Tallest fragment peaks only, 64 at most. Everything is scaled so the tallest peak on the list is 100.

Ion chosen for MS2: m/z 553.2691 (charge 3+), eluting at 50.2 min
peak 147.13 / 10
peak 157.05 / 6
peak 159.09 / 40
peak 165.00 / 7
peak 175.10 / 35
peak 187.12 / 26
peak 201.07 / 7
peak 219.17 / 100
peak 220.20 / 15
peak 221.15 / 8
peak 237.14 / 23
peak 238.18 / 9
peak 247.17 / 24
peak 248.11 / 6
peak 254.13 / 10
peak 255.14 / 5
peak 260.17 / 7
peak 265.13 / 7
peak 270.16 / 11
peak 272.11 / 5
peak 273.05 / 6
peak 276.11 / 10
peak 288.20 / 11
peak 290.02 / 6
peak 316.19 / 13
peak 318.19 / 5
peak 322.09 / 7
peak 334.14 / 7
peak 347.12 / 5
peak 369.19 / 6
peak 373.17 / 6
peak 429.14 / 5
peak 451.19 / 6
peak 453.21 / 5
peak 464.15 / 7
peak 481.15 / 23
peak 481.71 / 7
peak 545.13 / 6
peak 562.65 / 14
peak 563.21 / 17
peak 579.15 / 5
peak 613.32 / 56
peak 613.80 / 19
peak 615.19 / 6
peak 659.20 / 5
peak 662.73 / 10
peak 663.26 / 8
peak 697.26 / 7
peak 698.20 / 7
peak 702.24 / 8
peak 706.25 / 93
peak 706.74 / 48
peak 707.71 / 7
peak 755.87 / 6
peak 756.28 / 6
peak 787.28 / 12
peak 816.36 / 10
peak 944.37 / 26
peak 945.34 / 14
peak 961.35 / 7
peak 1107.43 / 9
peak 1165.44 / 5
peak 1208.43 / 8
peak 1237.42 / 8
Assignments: 175.10 y1 +R; 290.02 y2 +D; 288.20 y4^2 +ER; 961.35 y9; 481.15 y9^2; 563.21 y10^2 +Y; 613.32 y11^2 +T; 662.73 y12^2 +V; 706.25 y13^2 +S; 755.87 y14^2 +V; 247.17 b2 +FV; 334.14 b3 +S; 157.05 y1-H2O; 272.11 y2-H2O; 429.14 y3-NH3; 615.19 y5-NH3; 702.24 y6-NH3; 816.36 y7-NH3; 944.37 y9-NH3; 1107.43 y10-NH3; 316.19 b3-H2O; 219.17 a2; 945.34 y9-NH3+i
Putative peptide: FVSVTYGANSGERDR (confidence 0.99)
PTMs: none | Monoisotopic mass: 1656.7856 Da | Backbone bonds with an ion: 9 of 14 | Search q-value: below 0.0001 | Protein match: 5,10-methylenetetrahydrofolate reductase (metF, P0AEZ1) | Neutral mass: 1656.785 Da | Order not shown by the fragments: G7-G11, E12-R13

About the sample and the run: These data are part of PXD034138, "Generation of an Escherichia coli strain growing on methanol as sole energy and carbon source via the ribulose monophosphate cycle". Species of origin: Escherichia coli. The study compares the proteome of an ancestral methanol-dependent Escherichia coli strain (BW25113 ΔfrmA ΔtpiA expressing mdh, hps and phi) grown on methanol plus pyruvate with that of an evolved synthetic methylotroph grown on methanol alone. Five biological replicate cultures per strain were harvested at mid-exponential phase and analysed by label-free proteomics. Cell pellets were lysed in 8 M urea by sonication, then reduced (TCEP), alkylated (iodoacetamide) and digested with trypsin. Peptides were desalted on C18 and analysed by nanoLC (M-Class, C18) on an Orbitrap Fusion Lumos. The sample: material: cells. The protease here was trypsin. Tandem mass spectra were obtained on Orbitrap Fusion Lumos. Low-resolution MS/MS; allow 0.5 m/z on fragment masses.